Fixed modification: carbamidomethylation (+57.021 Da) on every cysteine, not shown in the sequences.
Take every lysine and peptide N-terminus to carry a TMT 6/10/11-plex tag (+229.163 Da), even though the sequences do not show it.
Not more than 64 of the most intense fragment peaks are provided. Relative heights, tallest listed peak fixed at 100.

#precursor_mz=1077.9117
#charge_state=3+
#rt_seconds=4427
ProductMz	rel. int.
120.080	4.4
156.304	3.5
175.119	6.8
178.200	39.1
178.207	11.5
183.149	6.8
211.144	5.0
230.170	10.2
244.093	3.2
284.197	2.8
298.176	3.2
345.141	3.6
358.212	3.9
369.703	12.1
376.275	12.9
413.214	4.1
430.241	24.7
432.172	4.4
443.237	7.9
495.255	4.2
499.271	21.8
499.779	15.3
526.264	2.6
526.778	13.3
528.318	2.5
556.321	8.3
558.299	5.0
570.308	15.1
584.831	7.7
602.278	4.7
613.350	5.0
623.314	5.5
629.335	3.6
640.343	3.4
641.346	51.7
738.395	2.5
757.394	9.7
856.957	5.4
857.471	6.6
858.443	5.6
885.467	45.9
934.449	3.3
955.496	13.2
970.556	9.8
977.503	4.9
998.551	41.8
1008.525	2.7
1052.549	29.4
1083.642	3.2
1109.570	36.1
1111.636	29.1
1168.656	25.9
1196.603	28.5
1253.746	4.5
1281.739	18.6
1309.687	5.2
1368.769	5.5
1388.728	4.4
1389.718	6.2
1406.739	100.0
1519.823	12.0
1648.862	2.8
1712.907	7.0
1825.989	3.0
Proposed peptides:
1. GPDAAPFLLGLSTNELPLSGPPTGAAQPSAR, probability 99%
PTMs: only the fixed ones | Elemental formula: C141[13C]4H232N37[15N]O45 | Calculated mass: 3230.7138 Da | Intensity explained: 82% | Bond coverage: 24 of 30 | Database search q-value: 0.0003 | Source protein: Iron-sulfur cluster assembly factor IBA57, mitochondrial (Iba57, Q8CAK1) | Protein's organism: Mus musculus | Neutral mass: 3230.713 Da | Order not shown by the fragments: G1-D3, T13-N14, G24-A25, P28-A30
Fragment ions:
  175.119 y1
  430.241 y4
  558.299 y5
  629.335 y6
  757.394 y8
  858.443 y9
  955.496 y10
  1052.549 y11
  526.778 y11++
  1109.570 y12
  1196.603 y13
  1309.687 y14
  1406.739 y15
  1519.823 y16
  1648.862 y17
  499.271 b3
  570.308 b4
  641.346 b5
  738.395 b6
  885.467 b7
  998.551 b8
  1111.636 b9
  1168.656 b10
  1281.739 b11
  1368.769 b12
  1712.907 b15
  1825.989 b16
  413.214 y4-NH3
  1388.728 y15-H2O
  1389.718 y15-NH3
  613.350 a5
  857.471 a7
  970.556 a8
  1083.642 a9
  1253.746 a11
  183.149 int LP-CO
  211.144 int LP
  244.093 int NE
  284.197 int LLG
  298.176 int PLS
  345.141 int TNE
  358.212 int PFL
  432.172 int STNE
  495.255 int PPTGAA
  526.264 int PTGAAQ
  528.318 int PFLLG
  120.080 immonium F
  230.170 tag ion

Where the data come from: The sample material stems from Mus musculus. The sample: run type: fraction series; material: liver; genotype: Hlcs floxed; time: 24 h fasted; tmt mix: eGFP-injected control and iCre-injected Hlcs liver knockout; fraction: 9. The protease here was trypsin. Fragmentation: HCD; instrument: Orbitrap Fusion Lumos.